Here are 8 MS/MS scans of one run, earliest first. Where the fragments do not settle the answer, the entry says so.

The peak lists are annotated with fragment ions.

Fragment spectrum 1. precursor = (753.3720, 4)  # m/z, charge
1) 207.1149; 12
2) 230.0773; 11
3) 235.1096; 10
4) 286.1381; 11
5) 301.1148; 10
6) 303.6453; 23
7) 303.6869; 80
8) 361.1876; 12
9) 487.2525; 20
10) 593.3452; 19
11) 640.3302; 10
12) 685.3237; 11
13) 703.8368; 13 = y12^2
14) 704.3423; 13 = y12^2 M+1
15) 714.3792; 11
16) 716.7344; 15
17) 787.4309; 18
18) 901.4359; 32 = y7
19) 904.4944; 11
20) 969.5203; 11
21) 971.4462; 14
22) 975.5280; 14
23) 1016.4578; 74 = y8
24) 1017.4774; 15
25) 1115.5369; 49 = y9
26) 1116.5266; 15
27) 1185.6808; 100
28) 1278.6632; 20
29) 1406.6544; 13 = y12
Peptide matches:
#1 AKN[Deamidated]GETYIFHLIDTPGHVDFTYEVSR	low
#2 AKNGETYIFHLIDTPGHVDFTYEVSR selected as M+1	very low
The 1 Da shift has two readings: isotope or deamidation.

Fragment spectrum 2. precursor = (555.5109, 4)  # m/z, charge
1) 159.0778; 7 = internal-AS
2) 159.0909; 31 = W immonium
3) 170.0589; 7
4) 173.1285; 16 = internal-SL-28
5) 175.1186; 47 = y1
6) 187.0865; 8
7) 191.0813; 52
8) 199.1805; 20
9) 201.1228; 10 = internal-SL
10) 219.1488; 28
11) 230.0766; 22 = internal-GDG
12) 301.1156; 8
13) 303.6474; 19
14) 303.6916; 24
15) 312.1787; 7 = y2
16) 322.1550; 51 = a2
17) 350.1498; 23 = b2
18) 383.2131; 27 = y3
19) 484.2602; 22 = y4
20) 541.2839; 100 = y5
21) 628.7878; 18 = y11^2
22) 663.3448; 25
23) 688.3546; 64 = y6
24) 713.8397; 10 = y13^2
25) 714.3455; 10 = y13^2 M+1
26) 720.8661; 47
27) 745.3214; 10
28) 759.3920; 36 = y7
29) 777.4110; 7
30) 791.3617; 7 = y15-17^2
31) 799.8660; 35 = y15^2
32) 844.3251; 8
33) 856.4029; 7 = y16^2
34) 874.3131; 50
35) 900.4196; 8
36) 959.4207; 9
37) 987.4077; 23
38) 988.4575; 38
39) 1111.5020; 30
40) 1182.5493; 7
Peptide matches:
#1 YWASLGDGIFVNDAFGTAHR with a sodium ion in place of a proton (+21.982 Da); the site is not settled	high
From protein: Phosphoglycerate kinase (pgk, Q8DVV2)

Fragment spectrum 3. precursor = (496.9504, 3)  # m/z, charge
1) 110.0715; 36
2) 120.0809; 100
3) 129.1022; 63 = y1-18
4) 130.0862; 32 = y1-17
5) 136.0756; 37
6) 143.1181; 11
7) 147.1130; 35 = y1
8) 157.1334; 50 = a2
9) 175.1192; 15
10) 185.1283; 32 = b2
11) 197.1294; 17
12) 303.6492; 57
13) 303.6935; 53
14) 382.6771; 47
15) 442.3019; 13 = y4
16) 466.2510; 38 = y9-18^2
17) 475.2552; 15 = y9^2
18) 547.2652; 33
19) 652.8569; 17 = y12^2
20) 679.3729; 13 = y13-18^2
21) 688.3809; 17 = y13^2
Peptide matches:
#1 LALLEADVALPVVK + a calcium ion in place of two protons (+37.947 Da) (site open)	low

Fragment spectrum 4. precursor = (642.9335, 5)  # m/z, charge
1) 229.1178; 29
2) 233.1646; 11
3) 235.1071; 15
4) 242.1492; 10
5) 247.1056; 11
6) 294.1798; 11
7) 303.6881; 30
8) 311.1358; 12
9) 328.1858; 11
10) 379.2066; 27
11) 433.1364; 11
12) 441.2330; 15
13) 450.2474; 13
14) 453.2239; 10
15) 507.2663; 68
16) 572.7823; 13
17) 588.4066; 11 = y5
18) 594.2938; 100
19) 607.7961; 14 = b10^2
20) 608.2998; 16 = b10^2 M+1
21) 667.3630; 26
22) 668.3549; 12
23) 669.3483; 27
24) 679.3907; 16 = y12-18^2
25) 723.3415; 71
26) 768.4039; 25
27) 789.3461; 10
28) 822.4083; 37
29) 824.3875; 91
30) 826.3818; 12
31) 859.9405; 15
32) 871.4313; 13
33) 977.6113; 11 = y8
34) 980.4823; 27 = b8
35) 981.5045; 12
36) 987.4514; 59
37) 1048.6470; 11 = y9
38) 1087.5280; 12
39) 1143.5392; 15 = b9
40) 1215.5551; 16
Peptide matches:
#1 YIHSHQTLYAMDDFLQAQAFLQ[Deamidated]TIVKK	very low
#2 YIHSHQTLYAMDDFLQAQAFLQTIVKK selected as M+1	very low
The 1 Da shift has two readings: isotope or deamidation.

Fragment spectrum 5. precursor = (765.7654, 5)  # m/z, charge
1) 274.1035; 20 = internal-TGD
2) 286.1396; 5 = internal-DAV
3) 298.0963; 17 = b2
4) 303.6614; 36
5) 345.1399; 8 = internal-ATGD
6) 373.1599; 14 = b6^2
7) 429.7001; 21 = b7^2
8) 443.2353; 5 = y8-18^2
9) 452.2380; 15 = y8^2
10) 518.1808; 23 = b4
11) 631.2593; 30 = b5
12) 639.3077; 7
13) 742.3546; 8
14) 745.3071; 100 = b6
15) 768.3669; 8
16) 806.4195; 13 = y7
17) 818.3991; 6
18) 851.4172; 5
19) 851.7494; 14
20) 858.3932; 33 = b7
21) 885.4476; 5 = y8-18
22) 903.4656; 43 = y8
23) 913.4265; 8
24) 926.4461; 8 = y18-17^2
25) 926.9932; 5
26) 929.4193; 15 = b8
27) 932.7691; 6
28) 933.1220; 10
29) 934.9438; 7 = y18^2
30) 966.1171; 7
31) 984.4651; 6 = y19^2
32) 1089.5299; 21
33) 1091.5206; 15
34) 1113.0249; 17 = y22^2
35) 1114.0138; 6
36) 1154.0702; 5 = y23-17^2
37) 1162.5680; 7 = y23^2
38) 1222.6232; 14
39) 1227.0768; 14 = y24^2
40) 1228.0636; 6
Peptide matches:
#1 HC[Carbamidomethyl]YGINLATGDAVEVGEAVGTIAAQSIGEPGTQLTMR + a potassium ion in place of a proton (+37.956 Da) (site open)	low

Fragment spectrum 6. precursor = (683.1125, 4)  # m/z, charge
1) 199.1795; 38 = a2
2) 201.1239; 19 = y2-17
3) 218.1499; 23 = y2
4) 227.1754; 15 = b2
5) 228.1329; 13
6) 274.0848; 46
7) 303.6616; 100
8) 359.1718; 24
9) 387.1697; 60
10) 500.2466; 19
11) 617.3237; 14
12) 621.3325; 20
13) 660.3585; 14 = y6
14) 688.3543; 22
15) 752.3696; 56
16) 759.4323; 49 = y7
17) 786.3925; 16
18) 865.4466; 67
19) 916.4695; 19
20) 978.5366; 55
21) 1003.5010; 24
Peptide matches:
#1 ILILDEATANIDSETEQLVQNSLAK selected as M+1	low

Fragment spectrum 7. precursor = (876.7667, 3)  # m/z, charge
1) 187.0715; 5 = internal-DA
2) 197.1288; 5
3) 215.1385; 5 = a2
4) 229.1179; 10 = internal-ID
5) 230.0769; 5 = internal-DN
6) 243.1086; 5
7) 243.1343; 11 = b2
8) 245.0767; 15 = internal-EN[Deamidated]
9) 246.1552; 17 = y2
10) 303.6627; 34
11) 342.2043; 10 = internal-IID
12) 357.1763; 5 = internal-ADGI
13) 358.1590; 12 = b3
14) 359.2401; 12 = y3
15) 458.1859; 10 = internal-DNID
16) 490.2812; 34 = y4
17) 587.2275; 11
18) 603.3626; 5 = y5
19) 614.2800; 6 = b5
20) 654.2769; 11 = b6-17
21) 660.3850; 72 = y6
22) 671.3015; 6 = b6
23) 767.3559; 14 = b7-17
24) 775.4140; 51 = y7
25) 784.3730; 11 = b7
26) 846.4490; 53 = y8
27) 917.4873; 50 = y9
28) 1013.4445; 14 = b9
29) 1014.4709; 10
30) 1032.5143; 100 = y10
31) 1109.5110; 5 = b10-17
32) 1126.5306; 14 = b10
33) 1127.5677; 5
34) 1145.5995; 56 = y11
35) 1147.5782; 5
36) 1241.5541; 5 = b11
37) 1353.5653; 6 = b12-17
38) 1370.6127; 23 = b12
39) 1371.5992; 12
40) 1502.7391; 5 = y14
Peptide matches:
#1 IEN[Deamidated]QQGIDNIDEIIDAADGIMIAR	low
#2 IENQ[Deamidated]QGIDNIDEIIDAADGIMIAR	very low
#3 IENQQ[Deamidated]GIDNIDEIIDAADGIMIAR	very low
Localization is not certain.
From protein: Pyruvate kinase (pyk, A0AAX1K3G1)

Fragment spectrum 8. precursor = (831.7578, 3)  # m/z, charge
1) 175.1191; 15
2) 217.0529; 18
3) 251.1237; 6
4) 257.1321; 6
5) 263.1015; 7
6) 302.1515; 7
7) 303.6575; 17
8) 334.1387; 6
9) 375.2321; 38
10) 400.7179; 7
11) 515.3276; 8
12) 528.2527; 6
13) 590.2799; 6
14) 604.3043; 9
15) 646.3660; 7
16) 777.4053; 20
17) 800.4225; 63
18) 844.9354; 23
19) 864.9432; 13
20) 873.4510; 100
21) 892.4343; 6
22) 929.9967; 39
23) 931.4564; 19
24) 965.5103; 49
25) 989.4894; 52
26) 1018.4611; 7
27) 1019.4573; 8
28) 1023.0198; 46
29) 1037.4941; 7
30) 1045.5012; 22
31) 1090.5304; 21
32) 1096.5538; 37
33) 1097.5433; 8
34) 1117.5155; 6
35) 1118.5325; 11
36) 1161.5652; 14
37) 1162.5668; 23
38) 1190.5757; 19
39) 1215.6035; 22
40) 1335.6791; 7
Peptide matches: no peptide assigned

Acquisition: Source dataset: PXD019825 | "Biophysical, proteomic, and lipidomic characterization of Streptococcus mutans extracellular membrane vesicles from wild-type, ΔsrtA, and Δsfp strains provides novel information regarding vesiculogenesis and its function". Biological source: Streptococcus mutans serotype C. Sample conditions: material: cytoplasmic membrane; medium: Terleckyj defined medium; genotype: wild type. The digest was prepared with trypsin. Acquisition instrument: Q Exactive HF.